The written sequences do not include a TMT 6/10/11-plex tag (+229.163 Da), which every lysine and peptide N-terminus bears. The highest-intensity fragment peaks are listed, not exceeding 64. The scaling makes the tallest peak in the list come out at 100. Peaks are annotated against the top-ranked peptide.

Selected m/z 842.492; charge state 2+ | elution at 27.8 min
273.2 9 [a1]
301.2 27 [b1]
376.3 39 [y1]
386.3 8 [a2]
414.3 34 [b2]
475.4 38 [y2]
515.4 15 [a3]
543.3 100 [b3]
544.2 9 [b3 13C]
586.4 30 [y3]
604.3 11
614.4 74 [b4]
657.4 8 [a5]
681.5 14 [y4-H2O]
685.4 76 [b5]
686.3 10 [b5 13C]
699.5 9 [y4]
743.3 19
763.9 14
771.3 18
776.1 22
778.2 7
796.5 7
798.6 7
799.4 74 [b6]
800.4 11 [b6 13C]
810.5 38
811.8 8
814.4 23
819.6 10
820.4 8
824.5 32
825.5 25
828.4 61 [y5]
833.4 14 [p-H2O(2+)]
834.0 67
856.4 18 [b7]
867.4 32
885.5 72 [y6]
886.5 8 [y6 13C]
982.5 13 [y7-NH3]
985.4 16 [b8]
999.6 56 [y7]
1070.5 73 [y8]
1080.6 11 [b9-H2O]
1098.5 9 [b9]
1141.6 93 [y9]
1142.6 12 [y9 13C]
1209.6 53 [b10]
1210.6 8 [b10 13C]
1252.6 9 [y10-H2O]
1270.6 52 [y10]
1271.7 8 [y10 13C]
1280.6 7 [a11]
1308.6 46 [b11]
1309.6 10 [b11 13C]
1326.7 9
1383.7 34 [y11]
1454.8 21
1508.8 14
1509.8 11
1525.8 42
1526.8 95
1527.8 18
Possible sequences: {"ALEAANGELE[Dehydrated]VK": "highly likely"}
Modified residues: dehydration on E10
Calculated mass: 1682.9609 Da
Bonds covered: 11 of 11
Protein match: Keratin, type I cytoskeletal 19 (KRT19, P08727)
Taxon: Homo sapiens

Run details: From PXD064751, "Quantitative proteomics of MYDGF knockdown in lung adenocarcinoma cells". Taxonomy: Homo sapiens. For digestion, trypsin was used. Acquisition details: instrument Orbitrap Fusion Lumos, fragmentation CID. Low-resolution MS/MS; allow 0.5 m/z on fragment masses.